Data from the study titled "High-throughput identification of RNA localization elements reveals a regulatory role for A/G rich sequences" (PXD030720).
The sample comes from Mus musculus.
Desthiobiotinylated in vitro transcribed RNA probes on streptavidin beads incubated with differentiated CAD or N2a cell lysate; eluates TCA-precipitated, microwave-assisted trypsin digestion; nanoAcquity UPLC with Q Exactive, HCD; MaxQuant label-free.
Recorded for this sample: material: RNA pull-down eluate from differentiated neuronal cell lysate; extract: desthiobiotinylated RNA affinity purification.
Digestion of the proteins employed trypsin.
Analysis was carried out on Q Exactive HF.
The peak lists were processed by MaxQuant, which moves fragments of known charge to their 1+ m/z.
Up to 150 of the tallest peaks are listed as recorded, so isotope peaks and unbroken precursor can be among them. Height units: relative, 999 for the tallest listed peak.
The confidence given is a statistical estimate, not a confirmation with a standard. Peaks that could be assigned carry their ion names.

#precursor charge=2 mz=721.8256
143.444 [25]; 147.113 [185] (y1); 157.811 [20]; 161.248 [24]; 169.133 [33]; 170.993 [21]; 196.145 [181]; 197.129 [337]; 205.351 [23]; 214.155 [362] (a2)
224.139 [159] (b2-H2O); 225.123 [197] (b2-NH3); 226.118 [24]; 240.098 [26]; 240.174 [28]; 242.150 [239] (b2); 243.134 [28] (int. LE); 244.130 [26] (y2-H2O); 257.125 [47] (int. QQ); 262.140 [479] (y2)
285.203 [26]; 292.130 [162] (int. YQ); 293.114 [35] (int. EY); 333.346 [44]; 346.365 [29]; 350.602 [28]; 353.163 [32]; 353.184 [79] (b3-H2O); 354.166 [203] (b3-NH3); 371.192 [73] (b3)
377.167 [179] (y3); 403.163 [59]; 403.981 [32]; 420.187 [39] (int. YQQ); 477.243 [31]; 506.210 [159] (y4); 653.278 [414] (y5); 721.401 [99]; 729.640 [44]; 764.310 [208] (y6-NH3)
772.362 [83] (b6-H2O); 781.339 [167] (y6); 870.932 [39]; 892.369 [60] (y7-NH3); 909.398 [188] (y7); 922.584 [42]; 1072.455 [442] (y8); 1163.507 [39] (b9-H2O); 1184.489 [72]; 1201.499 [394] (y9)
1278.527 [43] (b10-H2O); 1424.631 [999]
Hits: {"QLEYQQFEDDK": "confident, 99%"}
Mods: none; Calculated monoisotopic mass: 1441.6361 Da; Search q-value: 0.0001